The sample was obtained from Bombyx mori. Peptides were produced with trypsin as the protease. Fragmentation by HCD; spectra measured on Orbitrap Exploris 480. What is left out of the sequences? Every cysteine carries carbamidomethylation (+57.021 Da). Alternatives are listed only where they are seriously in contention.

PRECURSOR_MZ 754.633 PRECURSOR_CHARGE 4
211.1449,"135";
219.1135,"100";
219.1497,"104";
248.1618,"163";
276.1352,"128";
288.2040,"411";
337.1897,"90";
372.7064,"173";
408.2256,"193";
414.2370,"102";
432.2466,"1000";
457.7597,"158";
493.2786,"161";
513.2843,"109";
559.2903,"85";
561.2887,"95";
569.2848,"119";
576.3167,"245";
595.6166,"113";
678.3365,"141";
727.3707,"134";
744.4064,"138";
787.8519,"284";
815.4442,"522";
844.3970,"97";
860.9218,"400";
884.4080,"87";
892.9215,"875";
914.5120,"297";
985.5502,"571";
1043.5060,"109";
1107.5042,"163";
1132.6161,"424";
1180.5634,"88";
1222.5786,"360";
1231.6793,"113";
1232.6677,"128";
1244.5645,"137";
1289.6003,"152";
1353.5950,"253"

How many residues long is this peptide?
28 residues long.

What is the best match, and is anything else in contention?
KIGYNPAAVAFVPISGWHGDNM[Oxidation]LEPSTK [very high]

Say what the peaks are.
211.1449	int(PI)
219.1135	int(AF)
248.1618	y2+
337.1897	b6++
372.7064	b7++
408.2256	b8++
414.2370	y4-H2O+
432.2466	y4+
457.7597	b9++
493.2786	b10++
559.2903	b5-NH3+
561.2887	y5+
576.3167	b5+
595.6166	y16+++
678.3365	int(PISGWH)
744.4064	b7+
787.8519	y14++
815.4442	b8+
844.3970	y15++
860.9218	y16-CH4SO++
884.4080	y16-NH3++
892.9215	y16++
914.5120	b9+
985.5502	b10+
1043.5060	y10-CH4SO+
1107.5042	y10+
1132.6161	b11+
1180.5634	y11-CH4SO+
1231.6793	b12+
1244.5645	y11+

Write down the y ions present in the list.
y2, y4, y5, y10, y11, y14, y15 and y16.

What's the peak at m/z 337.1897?
The ion b6++ accounts for m/z 337.1897: the first 6 residues (KIGYNP), charge 2+.

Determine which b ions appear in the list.
b5, b6, b7, b8, b9, b10, b11 and b12.